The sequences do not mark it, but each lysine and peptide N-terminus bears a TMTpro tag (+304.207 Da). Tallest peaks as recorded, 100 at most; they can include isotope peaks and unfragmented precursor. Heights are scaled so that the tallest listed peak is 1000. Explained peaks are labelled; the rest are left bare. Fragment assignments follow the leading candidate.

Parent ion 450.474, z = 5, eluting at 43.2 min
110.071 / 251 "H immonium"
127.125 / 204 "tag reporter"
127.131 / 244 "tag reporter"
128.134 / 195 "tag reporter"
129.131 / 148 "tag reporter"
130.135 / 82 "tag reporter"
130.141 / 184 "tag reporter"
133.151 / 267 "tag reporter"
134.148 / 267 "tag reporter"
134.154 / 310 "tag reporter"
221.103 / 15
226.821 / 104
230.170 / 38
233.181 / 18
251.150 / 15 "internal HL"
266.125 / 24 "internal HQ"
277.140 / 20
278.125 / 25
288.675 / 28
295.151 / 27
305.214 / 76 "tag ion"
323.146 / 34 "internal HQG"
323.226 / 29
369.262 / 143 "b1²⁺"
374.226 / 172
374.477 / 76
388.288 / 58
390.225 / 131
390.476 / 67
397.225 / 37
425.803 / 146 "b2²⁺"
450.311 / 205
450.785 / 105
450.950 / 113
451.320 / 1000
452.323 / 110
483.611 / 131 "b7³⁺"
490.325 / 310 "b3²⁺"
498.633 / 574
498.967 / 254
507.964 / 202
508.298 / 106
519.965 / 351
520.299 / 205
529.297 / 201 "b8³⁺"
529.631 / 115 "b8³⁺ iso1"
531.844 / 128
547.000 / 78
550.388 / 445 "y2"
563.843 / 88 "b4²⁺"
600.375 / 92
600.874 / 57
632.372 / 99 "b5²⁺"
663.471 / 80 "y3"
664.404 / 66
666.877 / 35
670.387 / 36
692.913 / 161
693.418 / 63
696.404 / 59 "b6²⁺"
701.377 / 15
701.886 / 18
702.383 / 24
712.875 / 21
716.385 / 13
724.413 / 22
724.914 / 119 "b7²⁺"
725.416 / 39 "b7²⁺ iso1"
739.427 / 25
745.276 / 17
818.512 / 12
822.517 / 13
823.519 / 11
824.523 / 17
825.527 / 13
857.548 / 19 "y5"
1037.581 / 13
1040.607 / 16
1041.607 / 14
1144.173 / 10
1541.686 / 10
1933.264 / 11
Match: KLEM(ox)HQGHLVK [high]
Modified residues: oxidation on M4; Chemical formula: C82[13C]21H173N21[15N]6O25S; Monoisotopic mass: 2247.3343 Da; Explained intensity: 46%; Backbone bonds with an ion: 9 of 10

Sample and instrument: For digestion, trypsin was used. Data were collected on Orbitrap Fusion Lumos.